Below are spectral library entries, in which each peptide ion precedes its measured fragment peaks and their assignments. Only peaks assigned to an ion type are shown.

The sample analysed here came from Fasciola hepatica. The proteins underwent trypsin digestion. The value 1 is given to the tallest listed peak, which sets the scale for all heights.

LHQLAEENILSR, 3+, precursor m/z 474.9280
102.0561,0.04 = imm E
175.1216,0.03 = y1
251.1510,0.09 = b2
346.6879,0.03 = b6^2
358.2091,0.03 = y3-NH3
375.2366,1.00 = y3
379.2037,0.15 = b3
469.2595,0.06 = precursor-NH3^3
488.3139,0.17 = y4
492.2889,0.17 = b4
563.3277,0.25 = b5
585.3433,0.08 = y5-NH3
602.3661,0.23 = y5
692.3640,0.16 = b6
714.3834,0.08 = y6-NH3
731.4096,0.12 = y6
821.4177,0.06 = b7
842.4448,0.03 = y7-H2O
843.4341,0.04 = y7-NH3
860.4433,0.06 = y7
918.4288,0.07 = b8-NH3
935.4450,0.35 = b8
1048.5439,0.14 = b9
Assignment confidence: 99%

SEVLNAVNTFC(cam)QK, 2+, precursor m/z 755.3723
316.1541,0.67 = b3
435.2090,0.67 = y3
526.2474,0.38 = b5-NH3
614.3154,0.67 = b6
746.8660,0.33 = precursor-NH3^2
780.3254,0.34 = y6-NH3
797.3466,1.00 = y6
896.4451,0.83 = y7
967.4617,0.33 = y8
1081.5160,0.83 = y9
1194.5846,0.33 = y10
Assignment confidence: 99%

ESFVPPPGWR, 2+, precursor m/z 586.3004
120.0831,0.06 = imm F
199.0719,0.03 = b2-H2O
346.1382,0.10 = b3-H2O
364.1576,0.07 = b3
445.2140,0.03 = b4-H2O
463.2263,0.07 = b4
515.2698,0.03 = y4
612.3307,0.03 = y5
709.3755,1.00 = y6
808.4350,0.04 = y7
955.5178,0.03 = y8
Assignment confidence: 99%